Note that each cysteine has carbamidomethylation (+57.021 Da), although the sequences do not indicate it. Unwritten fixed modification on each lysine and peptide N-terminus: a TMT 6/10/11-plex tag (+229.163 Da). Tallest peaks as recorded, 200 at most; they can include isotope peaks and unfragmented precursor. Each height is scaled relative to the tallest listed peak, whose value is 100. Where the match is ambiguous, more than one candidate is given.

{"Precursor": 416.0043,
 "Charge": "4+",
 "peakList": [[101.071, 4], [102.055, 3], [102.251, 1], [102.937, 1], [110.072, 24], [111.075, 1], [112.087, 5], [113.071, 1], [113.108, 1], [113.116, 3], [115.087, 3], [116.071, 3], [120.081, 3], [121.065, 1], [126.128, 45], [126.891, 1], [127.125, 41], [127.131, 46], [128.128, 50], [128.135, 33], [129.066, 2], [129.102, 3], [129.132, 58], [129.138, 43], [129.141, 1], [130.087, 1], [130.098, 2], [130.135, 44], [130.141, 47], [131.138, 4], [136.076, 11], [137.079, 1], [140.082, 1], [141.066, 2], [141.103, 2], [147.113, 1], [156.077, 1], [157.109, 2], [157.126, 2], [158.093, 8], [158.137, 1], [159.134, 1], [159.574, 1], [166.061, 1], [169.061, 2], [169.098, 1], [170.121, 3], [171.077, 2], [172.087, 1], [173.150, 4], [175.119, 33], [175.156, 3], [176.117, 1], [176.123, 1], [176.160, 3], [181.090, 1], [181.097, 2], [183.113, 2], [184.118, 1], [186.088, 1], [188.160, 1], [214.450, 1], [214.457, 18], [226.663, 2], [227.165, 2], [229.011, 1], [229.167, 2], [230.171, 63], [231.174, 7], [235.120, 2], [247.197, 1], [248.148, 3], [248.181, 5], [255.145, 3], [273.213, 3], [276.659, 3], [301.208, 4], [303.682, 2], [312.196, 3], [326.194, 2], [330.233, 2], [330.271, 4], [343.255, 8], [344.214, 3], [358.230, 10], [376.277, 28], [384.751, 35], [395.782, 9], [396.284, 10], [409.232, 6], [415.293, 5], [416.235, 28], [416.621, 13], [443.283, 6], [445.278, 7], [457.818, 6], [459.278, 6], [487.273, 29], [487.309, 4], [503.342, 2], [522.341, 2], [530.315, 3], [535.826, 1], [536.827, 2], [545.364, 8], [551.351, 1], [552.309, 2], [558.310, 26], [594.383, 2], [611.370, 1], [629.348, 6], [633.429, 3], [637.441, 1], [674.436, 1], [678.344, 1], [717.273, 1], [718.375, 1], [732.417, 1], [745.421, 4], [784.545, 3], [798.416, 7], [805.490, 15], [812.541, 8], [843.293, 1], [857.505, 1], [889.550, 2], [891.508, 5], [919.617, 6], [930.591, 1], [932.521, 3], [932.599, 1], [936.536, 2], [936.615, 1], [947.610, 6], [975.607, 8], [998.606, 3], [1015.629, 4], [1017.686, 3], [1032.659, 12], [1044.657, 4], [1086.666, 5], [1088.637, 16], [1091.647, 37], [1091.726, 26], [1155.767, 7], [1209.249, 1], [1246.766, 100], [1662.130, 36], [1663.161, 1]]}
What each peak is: 376.277 (y1+ +K) | 395.782 (y3++ +GK) | 1032.659 (y5+ +NQ) | 312.196 (y8++++ +AAA) | 301.208 (b1+ +A) | 487.273 (b3+ +DA) | 558.310 (b4+ +A) | 629.348 (b5+ +A) | 1015.629 (y5-NH3+) | 1086.666 (y6-NH3+) | 273.213 (a1+) | 459.278 (a3+) | 530.315 (a4+) | 101.071 (immonium Q) | 230.171 (intact tag) | 126.128 (tag reporter) | 127.125 (tag reporter) | 127.131 (tag reporter) | 128.128 (tag reporter) | 128.135 (tag reporter) | 129.132 (tag reporter) | 129.138 (tag reporter) | 129.141 (tag reporter) | 130.135 (tag reporter) | 130.141 (tag reporter) | 131.138 (tag reporter) | 231.174 (intact tag M+1)
Interpretation: ADAAANQGKK
Confidence: 0.99
Alternative assignments: none in contention
Modifications: only the fixed ones
Formula: C63[13C]12H128N17[15N]3O21
Bonds covered: 7 of 9
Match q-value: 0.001

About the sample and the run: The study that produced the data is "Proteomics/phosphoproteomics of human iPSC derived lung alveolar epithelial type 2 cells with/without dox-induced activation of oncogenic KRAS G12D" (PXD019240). Sample source (organism): Homo sapiens. Sample conditions: strain: iPSC line with NKX2-1 GFP and SFTPC tdTomato reporters; material: iPSC-derived alveolar epithelial type 2 cells; genotype: doxycycline-inducible KRAS G12D in AAVS1; extract: whole proteome; tmt mix: doxycycline vs vehicle. Peptides were produced with trypsin as the protease. Run on Q Exactive HF-X. Fragments with a clear isotope pattern were recalculated as singly charged ions.